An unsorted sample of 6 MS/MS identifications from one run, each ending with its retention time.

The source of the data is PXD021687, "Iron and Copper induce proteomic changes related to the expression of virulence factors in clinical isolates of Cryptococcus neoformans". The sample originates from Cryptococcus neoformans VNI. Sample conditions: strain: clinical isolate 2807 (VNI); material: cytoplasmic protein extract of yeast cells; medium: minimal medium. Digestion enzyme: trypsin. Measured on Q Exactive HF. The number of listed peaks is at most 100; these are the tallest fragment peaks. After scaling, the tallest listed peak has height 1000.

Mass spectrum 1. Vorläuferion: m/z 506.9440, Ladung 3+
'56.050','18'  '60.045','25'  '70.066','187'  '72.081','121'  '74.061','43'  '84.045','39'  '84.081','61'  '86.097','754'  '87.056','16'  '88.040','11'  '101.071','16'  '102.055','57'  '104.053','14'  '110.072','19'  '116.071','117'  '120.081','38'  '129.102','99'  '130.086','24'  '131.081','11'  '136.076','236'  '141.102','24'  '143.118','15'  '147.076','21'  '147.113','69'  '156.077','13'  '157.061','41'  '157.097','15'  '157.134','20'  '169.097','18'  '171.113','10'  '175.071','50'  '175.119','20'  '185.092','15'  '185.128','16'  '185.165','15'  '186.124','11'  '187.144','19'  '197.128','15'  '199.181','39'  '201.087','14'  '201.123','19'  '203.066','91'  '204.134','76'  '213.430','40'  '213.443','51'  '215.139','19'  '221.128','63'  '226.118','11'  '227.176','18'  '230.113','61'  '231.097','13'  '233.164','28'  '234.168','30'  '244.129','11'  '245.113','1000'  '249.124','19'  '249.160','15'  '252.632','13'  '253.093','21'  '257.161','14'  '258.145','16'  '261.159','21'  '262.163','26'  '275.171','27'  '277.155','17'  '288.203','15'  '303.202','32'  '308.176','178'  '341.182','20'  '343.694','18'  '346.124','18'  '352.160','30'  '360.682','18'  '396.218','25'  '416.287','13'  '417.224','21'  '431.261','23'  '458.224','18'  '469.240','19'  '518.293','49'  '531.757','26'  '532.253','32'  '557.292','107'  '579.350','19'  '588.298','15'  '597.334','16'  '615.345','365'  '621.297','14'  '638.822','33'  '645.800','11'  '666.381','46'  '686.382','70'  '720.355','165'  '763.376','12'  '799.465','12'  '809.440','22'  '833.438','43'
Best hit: KDDVVYLAPSGVQK [99%]
Identified fragments: 60.045 imm(S), 70.066 imm(P), 72.081 imm(V), 74.061 y1^2, 84.045 imm(Q-NH3), 84.081 imm(K-NH3), 86.097 imm(L/I), 88.040 imm(D), 101.071 imm(Q), 129.102 y1-H2O, 130.086 y1-NH3, 136.076 imm(Y), 141.102 internal-AP-CO, 147.113 y1, 157.097 internal-GV, 157.134 internal-LA-CO, 169.097 internal-AP, 185.092 internal-PS, 185.128 internal-LA, 226.118 b2-H2O, 244.129 b2, 249.160 internal-YL-CO, 257.161 y2-H2O, 258.145 y2-NH3, 275.171 y2, 277.155 internal-YL, 308.176 y6^2, 341.182 internal-PSGV, 343.694 y7^2, 360.682 b6^2, 417.224 b7^2, 431.261 y4, 458.224 b4, 469.240 internal-PSGVQ, 518.293 y5, 557.292 b5, 597.334 y6-H2O, 615.345 y6, 686.382 y7, 720.355 b6, 799.465 y8, 833.438 b7
Recorded at 52.9 min

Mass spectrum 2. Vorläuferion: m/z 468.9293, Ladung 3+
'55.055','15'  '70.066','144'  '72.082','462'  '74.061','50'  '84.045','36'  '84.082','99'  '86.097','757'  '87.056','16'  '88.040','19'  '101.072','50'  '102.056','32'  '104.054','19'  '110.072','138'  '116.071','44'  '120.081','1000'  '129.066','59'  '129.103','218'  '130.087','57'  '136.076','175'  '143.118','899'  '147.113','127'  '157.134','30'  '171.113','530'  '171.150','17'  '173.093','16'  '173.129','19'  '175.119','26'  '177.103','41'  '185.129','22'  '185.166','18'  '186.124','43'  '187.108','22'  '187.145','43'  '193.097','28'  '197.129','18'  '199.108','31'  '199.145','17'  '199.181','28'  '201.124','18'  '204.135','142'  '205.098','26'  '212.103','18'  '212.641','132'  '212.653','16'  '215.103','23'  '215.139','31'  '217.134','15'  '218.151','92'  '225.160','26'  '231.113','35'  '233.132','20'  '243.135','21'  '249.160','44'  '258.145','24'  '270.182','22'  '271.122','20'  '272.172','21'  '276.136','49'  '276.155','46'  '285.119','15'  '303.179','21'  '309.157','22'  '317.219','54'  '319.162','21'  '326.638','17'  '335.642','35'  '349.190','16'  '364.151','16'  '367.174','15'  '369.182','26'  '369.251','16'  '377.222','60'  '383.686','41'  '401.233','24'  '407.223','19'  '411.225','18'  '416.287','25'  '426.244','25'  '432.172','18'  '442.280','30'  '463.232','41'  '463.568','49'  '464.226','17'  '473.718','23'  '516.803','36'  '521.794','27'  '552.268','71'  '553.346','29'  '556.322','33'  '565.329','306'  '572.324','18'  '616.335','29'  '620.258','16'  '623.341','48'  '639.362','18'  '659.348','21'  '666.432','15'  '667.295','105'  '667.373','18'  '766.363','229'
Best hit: AGFPTQHIHVIGK [99%]
Identified fragments: 70.066 imm(P), 72.082 imm(V), 74.061 y1^2, 84.045 imm(Q-NH3), 84.082 imm(K-NH3), 86.097 imm(L/I), 101.072 a2, 110.072 imm(H), 120.081 imm(F), 129.066 b2, 129.103 y1-H2O, 130.087 y1-NH3, 143.118 internal-IG-CO, 147.113 y1, 171.113 internal-IG, 177.103 internal-GF-CO, 186.124 y2-H2O, 187.108 y2-NH3, 199.108 internal-PT, 204.135 y2, 205.098 internal-GF, 270.182 internal-VIG, 276.136 b3, 317.219 y3, 367.174 internal-TQH, 377.222 y10^3, 416.287 y4, 426.244 y11^3, 464.226 internal-PTQH, 516.803 y9^2, 553.346 y5, 556.322 y10-H2O^2, 565.329 y10^2, 666.432 y6, 667.373 y12^2
Recorded at 47.2 min

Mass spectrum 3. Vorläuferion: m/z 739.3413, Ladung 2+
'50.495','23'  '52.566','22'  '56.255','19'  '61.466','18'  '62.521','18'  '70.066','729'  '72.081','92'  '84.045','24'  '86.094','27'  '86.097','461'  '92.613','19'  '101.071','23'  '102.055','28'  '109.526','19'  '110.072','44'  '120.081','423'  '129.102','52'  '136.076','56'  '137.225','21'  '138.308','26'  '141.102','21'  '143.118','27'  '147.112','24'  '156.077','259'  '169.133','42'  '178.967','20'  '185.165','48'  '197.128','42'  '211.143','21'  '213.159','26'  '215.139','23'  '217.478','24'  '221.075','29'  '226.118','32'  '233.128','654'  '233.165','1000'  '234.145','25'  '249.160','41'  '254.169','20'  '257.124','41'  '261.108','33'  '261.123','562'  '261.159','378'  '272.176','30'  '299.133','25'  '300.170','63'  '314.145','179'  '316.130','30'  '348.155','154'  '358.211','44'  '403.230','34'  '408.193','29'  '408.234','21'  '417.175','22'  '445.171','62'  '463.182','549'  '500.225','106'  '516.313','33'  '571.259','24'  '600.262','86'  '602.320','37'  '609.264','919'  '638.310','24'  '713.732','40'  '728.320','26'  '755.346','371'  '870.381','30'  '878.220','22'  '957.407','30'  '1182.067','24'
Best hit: FLPYSDPSAWGTH [99%]
Identified fragments: 70.066 imm(P), 86.097 imm(L/I), 110.072 imm(H), 120.081 imm(F), 136.076 imm(Y), 156.077 y1, 211.143 internal-LP, 233.128 internal-PY-CO, 233.165 a2, 257.124 y2, 261.123 internal-PY, 261.159 b2, 314.145 y3, 348.155 internal-PYS, 358.211 b3, 463.182 internal-PYSD, 500.225 y4, 571.259 y5, 600.262 y11-H2O^2, 609.264 y11^2, 755.346 y7, 870.381 y8, 957.407 y9
Recorded at 96.3 min

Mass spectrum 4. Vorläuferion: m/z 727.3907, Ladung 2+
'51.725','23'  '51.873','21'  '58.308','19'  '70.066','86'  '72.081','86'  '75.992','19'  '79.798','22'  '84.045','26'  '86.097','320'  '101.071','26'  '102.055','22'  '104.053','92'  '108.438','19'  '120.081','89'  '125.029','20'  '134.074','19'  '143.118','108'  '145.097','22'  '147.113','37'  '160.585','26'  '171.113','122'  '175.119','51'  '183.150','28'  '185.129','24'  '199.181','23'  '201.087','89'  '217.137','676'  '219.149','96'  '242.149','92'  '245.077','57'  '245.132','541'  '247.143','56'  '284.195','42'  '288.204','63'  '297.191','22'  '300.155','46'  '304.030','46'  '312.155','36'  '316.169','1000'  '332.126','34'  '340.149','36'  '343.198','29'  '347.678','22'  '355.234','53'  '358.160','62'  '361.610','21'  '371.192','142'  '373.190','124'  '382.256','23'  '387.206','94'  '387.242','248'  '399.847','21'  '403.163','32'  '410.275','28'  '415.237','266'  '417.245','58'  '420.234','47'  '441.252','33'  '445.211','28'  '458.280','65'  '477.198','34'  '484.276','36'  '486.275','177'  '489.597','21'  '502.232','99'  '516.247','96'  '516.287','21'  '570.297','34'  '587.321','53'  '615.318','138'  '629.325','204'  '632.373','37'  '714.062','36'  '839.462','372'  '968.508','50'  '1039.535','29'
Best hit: MIAVAEPIPDELR [99%]
Identified fragments: 70.066 imm(P), 72.081 imm(V), 84.045 imm(E-H2O), 86.097 imm(L/I), 102.055 imm(E), 104.053 imm(M), 143.118 internal-AV-CO, 171.113 internal-AV, 175.119 y1, 185.129 internal-IA, 201.087 internal-AE, 217.137 a2, 242.149 internal-AVA, 245.077 internal-DE, 245.132 b2, 284.195 internal-IAV, 288.204 y2, 300.155 internal-VAE, 316.169 b3, 340.149 internal-DEL-H2O, 355.234 internal-IAVA, 358.160 internal-DEL, 371.192 internal-AVAE, 387.242 a4, 415.237 b4, 417.245 y3, 420.234 y7^2, 458.280 a5, 486.275 b5, 587.321 a6, 615.318 b6, 629.325 y5, 839.462 y7, 968.508 y8, 1039.535 y9
Recorded at 92.0 min

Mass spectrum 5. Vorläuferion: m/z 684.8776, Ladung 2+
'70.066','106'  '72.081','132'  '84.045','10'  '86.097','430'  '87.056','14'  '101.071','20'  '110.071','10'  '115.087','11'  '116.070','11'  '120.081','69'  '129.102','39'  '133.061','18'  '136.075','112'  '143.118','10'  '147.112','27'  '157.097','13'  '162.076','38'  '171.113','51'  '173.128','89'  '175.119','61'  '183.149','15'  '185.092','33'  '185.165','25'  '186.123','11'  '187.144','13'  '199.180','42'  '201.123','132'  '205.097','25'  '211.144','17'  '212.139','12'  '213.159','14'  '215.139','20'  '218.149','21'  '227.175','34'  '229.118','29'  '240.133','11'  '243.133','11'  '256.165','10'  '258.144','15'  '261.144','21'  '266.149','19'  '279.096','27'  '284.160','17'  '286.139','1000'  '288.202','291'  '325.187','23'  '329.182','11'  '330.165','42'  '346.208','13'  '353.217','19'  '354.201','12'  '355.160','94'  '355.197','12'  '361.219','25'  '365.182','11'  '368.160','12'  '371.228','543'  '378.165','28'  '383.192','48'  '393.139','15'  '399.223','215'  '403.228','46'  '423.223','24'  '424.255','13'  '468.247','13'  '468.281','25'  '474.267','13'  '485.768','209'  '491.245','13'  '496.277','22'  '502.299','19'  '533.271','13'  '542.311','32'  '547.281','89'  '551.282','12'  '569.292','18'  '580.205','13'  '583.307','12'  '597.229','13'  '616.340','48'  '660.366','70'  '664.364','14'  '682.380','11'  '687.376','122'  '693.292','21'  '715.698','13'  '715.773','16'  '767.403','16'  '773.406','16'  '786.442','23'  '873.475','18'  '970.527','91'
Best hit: LGDLPSVANVDIR [99%]
Identified fragments: 70.066 imm(P), 72.081 imm(V), 86.097 imm(L/I), 87.056 imm(N), 143.118 a2, 157.097 internal-PS-CO, 171.113 b2, 175.119 y1, 183.149 internal-LP-CO, 185.092 internal-PS, 201.123 internal-DL-CO, 211.144 internal-LP, 229.118 internal-DL, 258.144 a3, 266.149 internal-PSV-H2O, 284.160 internal-PSV, 286.139 b3, 288.202 y2, 355.197 internal-PSVA, 371.228 a4, 383.192 internal-GDLP, 399.223 b4, 403.228 y3, 468.281 a5, 485.768 y9^2, 496.277 b5, 502.299 y4, 542.311 y10^2, 583.307 b6, 616.340 y5, 664.364 b7-H2O, 682.380 b7, 687.376 y6, 786.442 y7, 873.475 y8, 970.527 y9
Probable co-eluting peptide: FGYNDIIGESVR, 2+, precursor 685.34. Ions: 205.097 b2, 361.219 y3, 368.160 b3, 547.281 y5, 597.229 b5, 660.366 y6
Recorded at 89.5 min

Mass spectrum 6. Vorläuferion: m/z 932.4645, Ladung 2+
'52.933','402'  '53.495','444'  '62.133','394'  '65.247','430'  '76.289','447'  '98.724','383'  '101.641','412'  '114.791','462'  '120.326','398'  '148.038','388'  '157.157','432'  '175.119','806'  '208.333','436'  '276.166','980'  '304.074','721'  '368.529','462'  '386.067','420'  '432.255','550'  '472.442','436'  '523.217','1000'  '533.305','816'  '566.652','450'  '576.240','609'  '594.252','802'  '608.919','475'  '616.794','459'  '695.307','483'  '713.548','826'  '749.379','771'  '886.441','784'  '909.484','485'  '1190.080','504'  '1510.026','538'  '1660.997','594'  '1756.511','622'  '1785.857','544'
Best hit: TSGNYATIIGHSETGVTR [99%]
Identified fragments: 175.119 y1, 276.166 y2, 432.255 y4, 523.217 b5, 533.305 y5, 576.240 b6-H2O, 594.252 b6, 695.307 b7, 749.379 y7, 886.441 y8
Recorded at 53.8 min